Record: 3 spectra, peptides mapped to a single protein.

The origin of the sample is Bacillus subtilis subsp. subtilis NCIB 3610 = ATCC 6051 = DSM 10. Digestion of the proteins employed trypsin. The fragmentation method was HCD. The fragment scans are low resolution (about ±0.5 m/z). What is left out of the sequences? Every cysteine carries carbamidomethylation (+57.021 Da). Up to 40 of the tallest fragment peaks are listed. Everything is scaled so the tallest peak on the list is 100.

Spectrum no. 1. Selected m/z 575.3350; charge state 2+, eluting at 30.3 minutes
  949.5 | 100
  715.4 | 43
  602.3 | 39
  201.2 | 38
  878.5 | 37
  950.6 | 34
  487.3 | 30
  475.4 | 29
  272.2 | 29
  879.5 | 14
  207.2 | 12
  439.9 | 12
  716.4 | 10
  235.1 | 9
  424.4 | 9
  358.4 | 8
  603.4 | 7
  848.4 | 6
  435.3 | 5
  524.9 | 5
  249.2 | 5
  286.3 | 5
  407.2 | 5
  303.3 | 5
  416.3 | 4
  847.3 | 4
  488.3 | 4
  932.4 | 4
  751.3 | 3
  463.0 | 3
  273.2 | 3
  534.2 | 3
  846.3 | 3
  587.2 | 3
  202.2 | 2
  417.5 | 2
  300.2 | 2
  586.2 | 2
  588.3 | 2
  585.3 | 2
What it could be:
* TVAYIDAIKR, very strong
Matched peaks:
  949.5 | 100 y8
  715.4 | 43 y6
  602.3 | 39 y5
  201.2 | 38 b2
  878.5 | 37 y7
  950.6 | 34 y8 isotope
  487.3 | 30 y4
  475.4 | 29 y8 2+
  272.2 | 29 b3
  879.5 | 14 y7 isotope
  207.2 | 12 ?
  439.9 | 12 y7 2+
  716.4 | 10 ?
  235.1 | 9 ?
  424.4 | 9 ?
  358.4 | 8 y6 2+
  603.4 | 7 y5 isotope
  848.4 | 6 ?
  435.3 | 5 b4
  524.9 | 5 y9 2+
  249.2 | 5 ?
  286.3 | 5 y2-NH3
  407.2 | 5 a4
  303.3 | 5 y2
  416.3 | 4 y3
  847.3 | 4 b8
  488.3 | 4 y4 isotope
  932.4 | 4 y8-NH3
  751.3 | 3 ?
  463.0 | 3 ?
  273.2 | 3 ?
  534.2 | 3 ?
  846.3 | 3 ?
  587.2 | 3 ?
  202.2 | 2 ?
  417.5 | 2 ?
  300.2 | 2 ?
  586.2 | 2 ?
  588.3 | 2 ?
  585.3 | 2 y5-NH3

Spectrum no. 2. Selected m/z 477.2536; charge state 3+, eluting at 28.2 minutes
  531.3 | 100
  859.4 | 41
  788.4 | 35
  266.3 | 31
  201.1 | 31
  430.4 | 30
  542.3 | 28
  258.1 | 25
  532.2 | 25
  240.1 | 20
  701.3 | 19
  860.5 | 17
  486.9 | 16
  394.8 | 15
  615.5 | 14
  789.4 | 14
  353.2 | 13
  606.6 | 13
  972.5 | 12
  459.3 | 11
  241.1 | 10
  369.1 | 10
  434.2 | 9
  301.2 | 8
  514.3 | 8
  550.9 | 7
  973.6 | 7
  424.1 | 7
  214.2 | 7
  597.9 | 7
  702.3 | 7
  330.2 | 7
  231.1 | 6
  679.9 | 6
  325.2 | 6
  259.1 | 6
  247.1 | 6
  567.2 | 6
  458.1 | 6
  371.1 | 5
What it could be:
* AEEQIASGIPMKR, very strong
Matched peaks:
  531.3 | 100 y4
  859.4 | 41 y8
  788.4 | 35 y7
  266.3 | 31 y4 2+
  201.1 | 31 b2
  430.4 | 30 y8 2+
  542.3 | 28 y10-NH3 2+ or y10-H2O 2+
  258.1 | 25 ?
  532.2 | 25 y4 isotope
  240.1 | 20 ?
  701.3 | 19 y6
  860.5 | 17 y8 isotope
  486.9 | 16 y9 2+
  394.8 | 15 y7 2+
  615.5 | 14 y11 2+
  789.4 | 14 y7 isotope
  353.2 | 13 ?
  606.6 | 13 ?
  972.5 | 12 y9
  459.3 | 11 ?
  241.1 | 10 ?
  369.1 | 10 ?
  434.2 | 9 y3
  301.2 | 8 ?
  514.3 | 8 y4-NH3
  550.9 | 7 y10 2+
  973.6 | 7 y9 isotope
  424.1 | 7 ?
  214.2 | 7 ?
  597.9 | 7 ?
  702.3 | 7 y6 isotope
  330.2 | 7 b3
  231.1 | 6 ?
  679.9 | 6 y12 2+
  325.2 | 6 ?
  259.1 | 6 ?
  247.1 | 6 ?
  567.2 | 6 ?
  458.1 | 6 b4
  371.1 | 5 ?

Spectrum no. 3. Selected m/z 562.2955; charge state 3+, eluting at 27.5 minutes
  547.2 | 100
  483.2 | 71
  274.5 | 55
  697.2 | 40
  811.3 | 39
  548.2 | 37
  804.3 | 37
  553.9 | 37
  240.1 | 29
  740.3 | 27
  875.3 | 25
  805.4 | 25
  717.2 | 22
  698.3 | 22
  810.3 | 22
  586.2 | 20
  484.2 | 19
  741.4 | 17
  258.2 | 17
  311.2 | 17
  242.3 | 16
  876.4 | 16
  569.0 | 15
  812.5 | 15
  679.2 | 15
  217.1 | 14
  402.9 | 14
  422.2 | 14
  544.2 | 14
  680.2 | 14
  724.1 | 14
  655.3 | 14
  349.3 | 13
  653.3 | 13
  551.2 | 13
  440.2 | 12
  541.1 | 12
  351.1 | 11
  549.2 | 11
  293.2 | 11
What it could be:
* [Gln->pyro-Glu]-QKAEEQIASGIPM[Oxidation]KR, very strong
Matched peaks:
  547.2 | 100 y4
  483.2 | 71 ?
  274.5 | 55 ?
  697.2 | 40 b6
  811.3 | 39 ?
  548.2 | 37 y4 isotope
  804.3 | 37 y7
  553.9 | 37 ?
  240.1 | 29 b2
  740.3 | 27 ?
  875.3 | 25 y8
  805.4 | 25 y7 isotope
  717.2 | 22 y6
  698.3 | 22 b6 isotope
  810.3 | 22 b7
  586.2 | 20 ?
  484.2 | 19 ?
  741.4 | 17 ?
  258.2 | 17 ?
  311.2 | 17 b3
  242.3 | 16 ?
  876.4 | 16 y8 isotope
  569.0 | 15 ?
  812.5 | 15 ?
  679.2 | 15 ?
  217.1 | 14 ?
  402.9 | 14 y7 2+
  422.2 | 14 ?
  544.2 | 14 ?
  680.2 | 14 ?
  724.1 | 14 ?
  655.3 | 14 ?
  349.3 | 13 b6 2+
  653.3 | 13 ?
  551.2 | 13 b5-H2O
  440.2 | 12 b4
  541.1 | 12 a5
  351.1 | 11 ?
  549.2 | 11 ?
  293.2 | 11 ?

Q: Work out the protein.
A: NADPH-dependent reductase BacG (bacG, P39644).

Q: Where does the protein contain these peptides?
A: TVAYIDAIKR (114-123), QKAEEQIASGIPMKR (208-222), AEEQIASGIPMKR (210-222).

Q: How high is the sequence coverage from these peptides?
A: Sequence coverage: 25/259 residues, 10%.